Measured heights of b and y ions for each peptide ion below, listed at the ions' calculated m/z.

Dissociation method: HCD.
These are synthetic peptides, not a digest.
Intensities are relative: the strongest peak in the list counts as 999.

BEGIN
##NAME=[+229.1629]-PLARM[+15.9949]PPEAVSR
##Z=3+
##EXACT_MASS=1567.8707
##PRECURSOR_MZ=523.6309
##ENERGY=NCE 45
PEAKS
* 175.119   969 y1
* 262.151   160 y2
* 327.223   70 b1
* 329.680   100 y6(2+)
* 334.226   799 b4(2+)
* 361.219   90 y3
* 378.206   130 y7(2+)
* 407.744   60 b5(2+)
* 432.257   609 y4
* 440.307   779 b2
* 511.344   639 b3
* 561.299   220 y5
* 569.318   70 b8(2+)
* 658.352   829 y6
* 755.405   999 y7
END

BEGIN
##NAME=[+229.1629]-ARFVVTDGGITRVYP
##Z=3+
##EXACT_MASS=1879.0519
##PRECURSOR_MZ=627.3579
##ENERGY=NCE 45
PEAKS
* 116.071   573 y1
* 229.158   662 b2(2+)
* 279.134   191 y2
* 301.207   112 b1
* 302.692   247 b3(2+)
* 352.226   191 b4(2+)
* 401.760   157 b5(2+)
* 452.284   90 b6(2+)
* 509.798   819 b7(2+)
* 534.303   67 y4
* 538.309   236 b8(2+)
* 566.819   752 b9(2+)
* 604.377   79 b3
* 623.361   157 b10(2+)
* 635.351   146 y5
* 673.885   146 b11(2+)
* 703.445   123 b4
* 748.435   123 y6
* 805.457   79 y7
* 862.478   999 y8
* 977.505   213 y9
* 1018.588   123 b7
* 1078.553   157 y10
* 1132.631   191 b9
* 1177.621   90 y11
END

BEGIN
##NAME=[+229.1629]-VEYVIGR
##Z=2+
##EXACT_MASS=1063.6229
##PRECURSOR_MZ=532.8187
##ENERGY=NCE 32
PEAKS
* 175.119   490 y1
* 232.140   90 y2
* 329.239   220 b1
* 345.224   70 y3
* 444.293   50 y4
* 458.281   370 b2
* 607.356   370 y5
* 621.345   529 b3
* 720.413   999 b4
* 736.399   420 y6
* 833.497   470 b5
* 890.518   330 b6
END

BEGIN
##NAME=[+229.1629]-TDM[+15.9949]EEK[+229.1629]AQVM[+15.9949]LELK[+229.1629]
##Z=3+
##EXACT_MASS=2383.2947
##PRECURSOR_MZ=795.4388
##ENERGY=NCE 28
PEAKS
* 376.276   666 y1
* 446.245   666 b2
* 489.360   666 y2
* 618.402   333 y3
* 704.363   999 b8(2+)
* 731.486   333 y4
* 753.897   666 b9(2+)
* 767.476   333 y9(2+)
END

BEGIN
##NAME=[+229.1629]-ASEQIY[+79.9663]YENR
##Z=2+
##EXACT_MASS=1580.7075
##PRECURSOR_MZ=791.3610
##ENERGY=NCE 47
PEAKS
* 175.119   999 y1
* 289.162   899 y2
* 301.207   649 b1
* 388.239   410 b2
* 418.204   110 y3
* 517.282   699 b3
* 581.268   100 y4
* 645.341   989 b4
* 758.425   290 b5
* 824.297   30 y5
* 937.382   20 y6
* 1001.454   50 b6
END

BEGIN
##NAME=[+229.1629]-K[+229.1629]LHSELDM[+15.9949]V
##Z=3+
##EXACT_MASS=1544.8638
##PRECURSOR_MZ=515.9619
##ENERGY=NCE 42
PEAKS
* 118.086   100 y1
* 265.122   70 y2
* 294.218   160 b1(2+)
* 350.760   320 b2(2+)
* 380.149   10 y3
* 419.289   869 b3(2+)
* 462.805   470 b4(2+)
* 527.326   999 b5(2+)
* 583.869   180 b6(2+)
* 587.428   120 b1
* 641.382   799 b7(2+)
* 700.512   60 b2
* 837.571   10 b3
END

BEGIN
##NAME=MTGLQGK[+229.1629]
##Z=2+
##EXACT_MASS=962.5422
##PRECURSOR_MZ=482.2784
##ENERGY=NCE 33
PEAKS
* 233.095   226 b2
* 290.117   161 b3
* 376.276   301 y1
* 403.201   43 b4
* 416.758   32 y6(2+)
* 433.297   999 y2
* 561.356   709 y3
* 731.461   258 y5
* 832.509   43 y6
END

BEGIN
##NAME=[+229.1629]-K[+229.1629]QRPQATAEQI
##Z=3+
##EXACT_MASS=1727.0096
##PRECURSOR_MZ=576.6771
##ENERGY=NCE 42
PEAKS
* 132.102   300 y1
* 260.160   40 y2
* 294.218   30 b1(2+)
* 436.298   160 b3(2+)
* 484.824   40 b4(2+)
* 548.853   140 b5(2+)
* 584.372   160 b6(2+)
* 587.428   40 b1
* 634.896   829 b7(2+)
* 670.414   649 b8(2+)
* 715.487   30 b2
* 734.935   999 b9(2+)
* 798.965   100 b10(2+)
END

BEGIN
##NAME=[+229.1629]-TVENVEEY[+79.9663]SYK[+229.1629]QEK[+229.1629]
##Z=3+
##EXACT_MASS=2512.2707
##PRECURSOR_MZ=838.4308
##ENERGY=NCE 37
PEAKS
* 331.218   719 b1
* 376.276   999 y1
* 430.286   380 b2
* 495.821   240 y4(2+)
* 505.318   340 y2
* 559.329   480 b3
* 577.353   280 y5(2+)
* 620.869   200 y6(2+)
* 633.377   420 y3
* 673.372   609 b4
* 742.384   170 y7(2+)
* 772.440   360 b5
* 806.905   519 y8(2+)
* 871.426   90 y9(2+)
* 901.483   280 b6
* 920.960   110 y10(2+)
* 940.958   150 b11(2+)
* 977.982   100 y11(2+)
* 990.635   100 y4
* 1030.525   210 b7
* 1042.503   100 y12(2+)
* 1069.508   170 b13(2+)
* 1092.037   90 y13(2+)
END

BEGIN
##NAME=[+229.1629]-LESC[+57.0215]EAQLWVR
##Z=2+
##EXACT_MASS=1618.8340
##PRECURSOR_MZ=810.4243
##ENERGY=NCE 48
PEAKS
* 175.119   999 y1
* 274.187   150 y2
* 343.254   849 b1
* 460.267   110 y3
* 472.297   539 b2
* 559.329   300 b3
* 573.351   80 y4
* 719.360   300 b4
* 772.446   170 y6
* 848.402   729 b5
* 901.489   40 y7
* 919.439   260 b6
* 1047.498   120 b7
* 1148.552   50 y9
END